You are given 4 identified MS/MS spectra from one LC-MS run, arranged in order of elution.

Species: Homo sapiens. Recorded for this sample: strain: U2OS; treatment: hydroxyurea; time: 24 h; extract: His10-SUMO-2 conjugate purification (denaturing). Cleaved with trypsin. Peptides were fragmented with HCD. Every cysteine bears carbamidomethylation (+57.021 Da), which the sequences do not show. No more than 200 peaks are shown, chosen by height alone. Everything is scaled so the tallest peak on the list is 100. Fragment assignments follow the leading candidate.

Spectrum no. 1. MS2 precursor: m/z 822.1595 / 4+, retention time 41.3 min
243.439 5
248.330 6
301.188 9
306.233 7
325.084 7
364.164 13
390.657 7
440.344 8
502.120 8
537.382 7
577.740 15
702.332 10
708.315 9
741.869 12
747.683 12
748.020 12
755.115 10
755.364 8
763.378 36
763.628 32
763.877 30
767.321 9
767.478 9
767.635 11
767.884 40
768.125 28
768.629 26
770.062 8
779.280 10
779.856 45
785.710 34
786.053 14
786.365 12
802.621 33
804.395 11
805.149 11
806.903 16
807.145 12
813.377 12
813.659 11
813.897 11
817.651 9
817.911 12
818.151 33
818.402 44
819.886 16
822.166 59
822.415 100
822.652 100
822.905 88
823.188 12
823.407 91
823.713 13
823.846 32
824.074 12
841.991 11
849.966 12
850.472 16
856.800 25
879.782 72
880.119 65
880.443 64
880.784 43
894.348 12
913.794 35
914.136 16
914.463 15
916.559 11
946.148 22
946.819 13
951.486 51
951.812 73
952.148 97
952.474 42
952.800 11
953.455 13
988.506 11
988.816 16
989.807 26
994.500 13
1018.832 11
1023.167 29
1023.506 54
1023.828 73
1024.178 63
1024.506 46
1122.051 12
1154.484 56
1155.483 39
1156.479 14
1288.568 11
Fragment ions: 364.164 y3; 894.348 y7; 1154.484 y9; 577.740 y9++; 747.683 y18+++; 879.782 y22+++; 951.486 y24+++; 1023.167 y26+++; 804.395 y27++++; 849.966 b15-H2O++; 817.651 parent-H2O++++; 817.911 parent-NH3++++; 748.020 y18+++ isotope; 850.472 b15-H2O++ isotope; 880.119 y22+++ isotope; 951.812 y24+++ isotope; 952.148 y24+++ 2nd isotope; 1023.506 y26+++ isotope; 1155.483 y9 isotope; 1156.479 y9 2nd isotope
Peptide call: AFSQNTGLILHQRIHTGEKPYQCNQCGK (prob. 0.90)
PTMs: only the fixed ones
Protein's organism: Homo sapiens

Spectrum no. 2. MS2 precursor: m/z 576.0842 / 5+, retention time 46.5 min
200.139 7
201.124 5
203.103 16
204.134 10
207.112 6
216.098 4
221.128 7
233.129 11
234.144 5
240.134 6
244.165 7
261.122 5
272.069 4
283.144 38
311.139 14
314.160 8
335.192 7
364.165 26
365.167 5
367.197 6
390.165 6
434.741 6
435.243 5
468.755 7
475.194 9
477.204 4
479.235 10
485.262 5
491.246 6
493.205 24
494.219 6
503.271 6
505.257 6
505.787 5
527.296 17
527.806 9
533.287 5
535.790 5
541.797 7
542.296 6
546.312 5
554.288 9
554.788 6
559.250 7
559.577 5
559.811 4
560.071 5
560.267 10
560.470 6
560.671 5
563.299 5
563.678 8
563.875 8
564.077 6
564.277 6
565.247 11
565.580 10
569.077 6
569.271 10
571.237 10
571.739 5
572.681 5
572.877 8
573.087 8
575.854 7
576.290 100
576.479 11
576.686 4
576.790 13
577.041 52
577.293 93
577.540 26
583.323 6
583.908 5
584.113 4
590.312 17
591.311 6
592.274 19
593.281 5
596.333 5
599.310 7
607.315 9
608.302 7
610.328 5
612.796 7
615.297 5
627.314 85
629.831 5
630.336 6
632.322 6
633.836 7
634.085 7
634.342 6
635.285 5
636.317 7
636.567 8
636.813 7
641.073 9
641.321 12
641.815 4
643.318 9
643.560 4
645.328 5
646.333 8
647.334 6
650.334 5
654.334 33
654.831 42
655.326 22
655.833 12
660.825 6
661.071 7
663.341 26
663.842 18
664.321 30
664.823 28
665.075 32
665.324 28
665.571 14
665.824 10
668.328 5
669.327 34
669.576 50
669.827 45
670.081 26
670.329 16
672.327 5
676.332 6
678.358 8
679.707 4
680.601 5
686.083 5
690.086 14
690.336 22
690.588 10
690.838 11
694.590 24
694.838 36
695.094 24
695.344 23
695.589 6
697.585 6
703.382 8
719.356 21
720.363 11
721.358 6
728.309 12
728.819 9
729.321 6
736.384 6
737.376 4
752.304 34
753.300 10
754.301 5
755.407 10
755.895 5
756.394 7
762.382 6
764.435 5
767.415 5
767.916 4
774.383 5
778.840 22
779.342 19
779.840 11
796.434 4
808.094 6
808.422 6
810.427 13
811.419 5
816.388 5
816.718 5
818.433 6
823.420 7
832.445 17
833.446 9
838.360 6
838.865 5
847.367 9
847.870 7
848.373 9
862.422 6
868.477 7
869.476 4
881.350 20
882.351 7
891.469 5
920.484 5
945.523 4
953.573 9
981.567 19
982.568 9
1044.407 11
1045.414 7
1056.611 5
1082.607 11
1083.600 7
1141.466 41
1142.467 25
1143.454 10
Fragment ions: 204.134 y2; 364.165 y3; 493.205 y4; 592.274 y5; 752.304 y6; 881.350 y7; 1044.407 y8; 1141.466 y9; 571.237 y9++; 635.285 y10++; 728.309 y12++; 778.840 y13++; 847.367 y14++; 565.247 y14+++; 816.388 y20+++; 203.103 b2; 535.790 b9++; 868.477 b15++; 762.382 b19+++; 475.194 y4-H2O; 838.360 y14-H2O++; 583.323 b10-H2O++; 572.681 parent-NH3^5; 390.165 int(PYE); 365.167 y3 isotope; 565.580 y14+++ isotope; 571.739 y9++ isotope; 572.877 parent-NH3^5 isotope; 593.281 y5 isotope; 779.342 y13++ isotope; 779.840 y13++ 2nd isotope; 816.718 y20+++ isotope; 838.865 y14-H2O++ isotope; 847.870 y14++ isotope; 848.373 y14++ 2nd isotope; 882.351 y7 isotope; 1045.414 y8 isotope; 1142.467 y9 isotope
Peptide call: TTNLIRHFSIHTGEKPYECVECGK (prob. 0.99)
PTMs: only the fixed ones
Protein's organism: Homo sapiens

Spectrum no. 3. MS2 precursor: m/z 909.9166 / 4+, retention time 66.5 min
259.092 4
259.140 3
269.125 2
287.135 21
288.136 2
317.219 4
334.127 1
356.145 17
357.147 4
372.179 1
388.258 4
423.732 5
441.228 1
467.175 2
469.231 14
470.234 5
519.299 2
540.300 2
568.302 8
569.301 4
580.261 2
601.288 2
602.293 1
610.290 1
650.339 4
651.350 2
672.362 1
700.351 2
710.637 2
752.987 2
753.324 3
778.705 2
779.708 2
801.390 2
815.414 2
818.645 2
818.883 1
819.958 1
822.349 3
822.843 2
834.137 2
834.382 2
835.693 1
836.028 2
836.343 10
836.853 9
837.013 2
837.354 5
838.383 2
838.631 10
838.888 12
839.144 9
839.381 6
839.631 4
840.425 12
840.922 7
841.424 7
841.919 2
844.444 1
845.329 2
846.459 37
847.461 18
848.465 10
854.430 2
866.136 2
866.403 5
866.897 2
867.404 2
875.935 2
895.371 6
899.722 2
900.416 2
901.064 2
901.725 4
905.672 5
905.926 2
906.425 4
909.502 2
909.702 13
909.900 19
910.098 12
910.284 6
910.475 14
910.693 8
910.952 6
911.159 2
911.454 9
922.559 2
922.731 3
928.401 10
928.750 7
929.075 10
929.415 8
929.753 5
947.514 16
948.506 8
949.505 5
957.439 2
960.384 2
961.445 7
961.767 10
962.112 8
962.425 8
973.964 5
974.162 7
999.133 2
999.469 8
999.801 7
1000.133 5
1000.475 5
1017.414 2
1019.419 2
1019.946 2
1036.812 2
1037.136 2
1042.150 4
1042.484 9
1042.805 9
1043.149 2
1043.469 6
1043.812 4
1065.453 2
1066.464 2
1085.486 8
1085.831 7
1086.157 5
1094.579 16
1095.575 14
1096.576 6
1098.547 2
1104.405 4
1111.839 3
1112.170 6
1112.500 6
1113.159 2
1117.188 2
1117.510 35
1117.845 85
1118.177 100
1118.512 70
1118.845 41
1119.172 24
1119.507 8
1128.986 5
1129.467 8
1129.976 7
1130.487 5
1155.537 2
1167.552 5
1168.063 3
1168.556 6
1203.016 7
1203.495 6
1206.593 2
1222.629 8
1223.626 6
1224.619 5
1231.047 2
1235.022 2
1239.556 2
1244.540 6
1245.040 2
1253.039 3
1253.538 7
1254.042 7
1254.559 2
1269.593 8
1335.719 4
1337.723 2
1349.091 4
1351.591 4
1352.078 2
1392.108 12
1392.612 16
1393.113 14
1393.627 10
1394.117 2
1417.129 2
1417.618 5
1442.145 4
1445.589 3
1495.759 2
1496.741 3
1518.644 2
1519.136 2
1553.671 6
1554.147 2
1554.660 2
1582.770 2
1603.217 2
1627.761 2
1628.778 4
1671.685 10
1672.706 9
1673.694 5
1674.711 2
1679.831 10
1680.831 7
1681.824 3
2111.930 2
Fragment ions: 317.219 y3; 388.258 y4; 519.299 y5; 650.339 y6; 846.459 y8; 423.732 y8++; 947.514 y9; 1094.579 y10; 1222.629 y11; 1335.719 y12; 1495.759 y13; 1582.770 y14; 1679.831 y15; 840.425 y15++; 1167.552 y21++; 778.705 y21+++; 1392.108 y25++; 928.401 y25+++; 961.445 y26+++; 999.133 y27+++; 1042.150 y28+++; 1117.510 y30+++; 838.383 y30++++; 287.135 b3; 854.430 b8; 269.125 b3-H2O; 1445.589 b13-H2O; 1019.419 b19-NH3++; 259.140 a3; 905.672 parent-NH3++++; 334.127 int(MMA); 356.145 int(PEE); 372.179 int(EEL); 469.231 int(PEEL); 568.302 int(PEELV); 601.288 int(PVMMAA); 288.136 b3 isotope; 357.147 int(PEE) isotope; 470.234 int(PEEL) isotope; 569.301 int(PEELV) isotope; 840.922 y15++ isotope; 841.424 y15++ 2nd isotope; 841.919 y15++ 3rd isotope; 847.461 y8 isotope; 848.465 y8 2nd isotope; 905.926 parent-NH3++++ isotope; 999.469 y27+++ isotope; 999.801 y27+++ 2nd isotope; 1000.133 y27+++ 3rd isotope; 1042.484 y28+++ isotope; 1095.575 y10 isotope; 1096.576 y10 2nd isotope; 1117.845 y30+++ isotope; 1118.177 y30+++ 2nd isotope; 1118.512 y30+++ 3rd isotope; 1168.063 y21++ isotope; 1168.556 y21++ 2nd isotope; 1223.626 y11 isotope; 1224.619 y11 2nd isotope; 1392.612 y25++ isotope; 1393.113 y25++ 2nd isotope; 1680.831 y15 isotope; 1681.824 y15 2nd isotope
Peptide call: TGQPEELVSCSDCGRSGHPSCLQFTPVMMAAVK (prob. 0.99)
PTMs: only the fixed ones
Protein's organism: Homo sapiens

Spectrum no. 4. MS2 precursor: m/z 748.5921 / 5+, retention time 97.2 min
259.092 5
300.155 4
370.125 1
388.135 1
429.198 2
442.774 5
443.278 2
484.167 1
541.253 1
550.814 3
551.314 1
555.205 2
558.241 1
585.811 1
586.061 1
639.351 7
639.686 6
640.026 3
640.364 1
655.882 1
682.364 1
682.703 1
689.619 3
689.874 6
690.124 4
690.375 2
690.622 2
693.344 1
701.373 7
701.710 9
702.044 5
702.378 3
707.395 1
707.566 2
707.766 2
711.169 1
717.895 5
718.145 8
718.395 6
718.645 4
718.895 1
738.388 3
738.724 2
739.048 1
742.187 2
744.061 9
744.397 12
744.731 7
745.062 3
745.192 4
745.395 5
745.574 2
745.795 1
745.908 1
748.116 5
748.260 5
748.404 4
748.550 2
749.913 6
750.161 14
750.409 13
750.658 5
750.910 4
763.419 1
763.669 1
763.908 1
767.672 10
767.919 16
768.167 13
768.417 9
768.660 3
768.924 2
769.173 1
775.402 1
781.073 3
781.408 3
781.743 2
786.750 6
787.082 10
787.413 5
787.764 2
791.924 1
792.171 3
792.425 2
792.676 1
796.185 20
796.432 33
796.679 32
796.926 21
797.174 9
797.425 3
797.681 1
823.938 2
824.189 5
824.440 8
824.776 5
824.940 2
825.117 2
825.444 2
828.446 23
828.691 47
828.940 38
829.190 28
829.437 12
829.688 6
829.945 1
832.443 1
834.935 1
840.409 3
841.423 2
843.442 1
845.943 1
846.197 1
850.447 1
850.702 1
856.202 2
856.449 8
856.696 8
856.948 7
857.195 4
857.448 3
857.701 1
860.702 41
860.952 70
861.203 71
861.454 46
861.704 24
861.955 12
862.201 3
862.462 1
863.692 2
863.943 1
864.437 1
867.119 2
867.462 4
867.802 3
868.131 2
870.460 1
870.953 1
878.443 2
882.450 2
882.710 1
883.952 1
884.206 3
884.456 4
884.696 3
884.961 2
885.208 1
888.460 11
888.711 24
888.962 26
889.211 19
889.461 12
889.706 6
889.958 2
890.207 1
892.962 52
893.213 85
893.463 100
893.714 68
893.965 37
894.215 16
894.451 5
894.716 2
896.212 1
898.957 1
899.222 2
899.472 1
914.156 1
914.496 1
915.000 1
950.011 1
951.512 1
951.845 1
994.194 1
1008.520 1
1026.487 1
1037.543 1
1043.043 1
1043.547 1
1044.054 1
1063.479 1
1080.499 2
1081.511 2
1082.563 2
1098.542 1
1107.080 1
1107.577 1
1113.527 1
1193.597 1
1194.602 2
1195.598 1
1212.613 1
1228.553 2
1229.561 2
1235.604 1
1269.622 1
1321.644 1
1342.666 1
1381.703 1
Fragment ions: 442.774 y7++; 550.814 y9++; 707.395 y12++; 639.351 y16+++; 682.364 y17+++; 701.373 y18+++; 744.061 y19+++; 786.750 y20+++; 824.440 y21+++; 867.119 y23+++; 300.155 b3; 429.198 b4; 558.241 b5; 1381.703 b13; 950.011 y16-NH3++; 1043.043 y18-NH3++; 1107.080 y19-NH3++; 745.192 parent-NH3^5; 443.278 y7++ isotope; 551.314 y9++ isotope; 639.686 y16+++ isotope; 640.026 y16+++ 2nd isotope; 640.364 y16+++ 3rd isotope; 682.703 y17+++ isotope; 701.710 y18+++ isotope; 702.044 y18+++ 2nd isotope; 702.378 y18+++ 3rd isotope; 744.397 y19+++ isotope; 744.731 y19+++ 2nd isotope; 745.062 y19+++ 3rd isotope; 745.395 parent-NH3^5 isotope; 787.082 y20+++ isotope; 787.413 y20+++ 2nd isotope; 824.776 y21+++ isotope; 825.117 y21+++ 2nd isotope; 1043.547 y18-NH3++ isotope; 1044.054 y18-NH3++ 2nd isotope; 1107.577 y19-NH3++ isotope
Peptide call: GLEEENAQLRGALQQGEAFQRALESELQQLRAR (prob. 0.90)
PTMs: none
Protein's organism: Homo sapiens